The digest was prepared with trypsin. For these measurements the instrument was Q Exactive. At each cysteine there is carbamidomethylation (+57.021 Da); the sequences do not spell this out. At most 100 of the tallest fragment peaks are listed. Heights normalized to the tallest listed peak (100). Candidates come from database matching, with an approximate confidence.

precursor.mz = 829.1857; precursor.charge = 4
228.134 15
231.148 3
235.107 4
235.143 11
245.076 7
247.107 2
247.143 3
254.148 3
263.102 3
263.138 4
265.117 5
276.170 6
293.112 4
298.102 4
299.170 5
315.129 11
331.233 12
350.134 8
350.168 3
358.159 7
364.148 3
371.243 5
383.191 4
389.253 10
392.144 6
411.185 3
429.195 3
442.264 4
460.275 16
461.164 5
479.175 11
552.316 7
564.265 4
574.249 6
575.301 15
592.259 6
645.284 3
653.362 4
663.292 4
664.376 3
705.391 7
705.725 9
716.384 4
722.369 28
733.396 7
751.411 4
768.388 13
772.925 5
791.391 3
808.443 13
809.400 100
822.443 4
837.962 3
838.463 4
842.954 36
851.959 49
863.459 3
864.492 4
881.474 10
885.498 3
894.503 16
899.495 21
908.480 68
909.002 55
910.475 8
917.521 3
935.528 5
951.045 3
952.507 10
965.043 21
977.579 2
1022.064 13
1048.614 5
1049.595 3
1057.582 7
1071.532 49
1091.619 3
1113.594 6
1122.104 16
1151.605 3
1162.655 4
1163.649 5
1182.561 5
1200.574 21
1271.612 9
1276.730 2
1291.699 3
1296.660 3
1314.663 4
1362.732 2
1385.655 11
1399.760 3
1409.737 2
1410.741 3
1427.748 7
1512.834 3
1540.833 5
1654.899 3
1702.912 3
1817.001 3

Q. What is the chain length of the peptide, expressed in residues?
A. Its length is 29 residues.

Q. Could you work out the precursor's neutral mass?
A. It is 3312.714 Da, since (m/z − 1.00728) × 4 gives that value.

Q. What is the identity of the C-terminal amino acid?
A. K (lysine).

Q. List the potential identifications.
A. KFIYTDIAPRPELASIINAEYVSFDELAK
Estimated probability: 0.99

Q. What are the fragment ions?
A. IN internal 228.134, SF internal 235.107, YV-CO internal 235.143, DE internal 245.076, YT-H2O internal 247.107, FD internal 263.102, YV internal 263.138, YT internal 265.117, b2 276.170, EY internal 293.112, INA internal 299.170, NAE internal 315.129, y3 331.233, SFD internal 350.134, YVS internal 350.168, DEL internal 358.159, AEY internal 364.148, b3-H2O 371.243, b3 389.253, FDE internal 392.144, DELA internal 429.195, y4-H2O 442.264, y4 460.275, SFDE internal 479.175, b4 552.316, y5 575.301, b5 653.362, PRPELA internal 664.376, b19+++ 705.391, b19+++ isotope 705.725, b12++ 716.384, y6 722.369, b6 768.388, b13++ 772.925, y7-H2O 791.391, b14++ 808.443, y7 809.400, b15-H2O++ 842.954, b15++ 851.959, b7-H2O 863.459, b7 881.474, b16-H2O++ 899.495, b8 952.507, b17++ 965.043, b18++ 1022.064, b19++ 1057.582, y9 1071.532, b20-NH3++ 1113.594, b20++ 1122.104, y10-H2O 1182.561, y10 1200.574, y11 1271.612, y12 1385.655, b15 1702.912

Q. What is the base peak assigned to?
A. Ion: y7. m/z: 809.400. Corresponds to the last 7 residues (SFDELAK), charge 1+.

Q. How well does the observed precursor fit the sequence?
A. The theoretical m/z is 829.1893, which gives an error of -4.4 ppm.

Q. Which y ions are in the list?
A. y3, y4, y5, y6, y7, y9, y10, y11 and y12.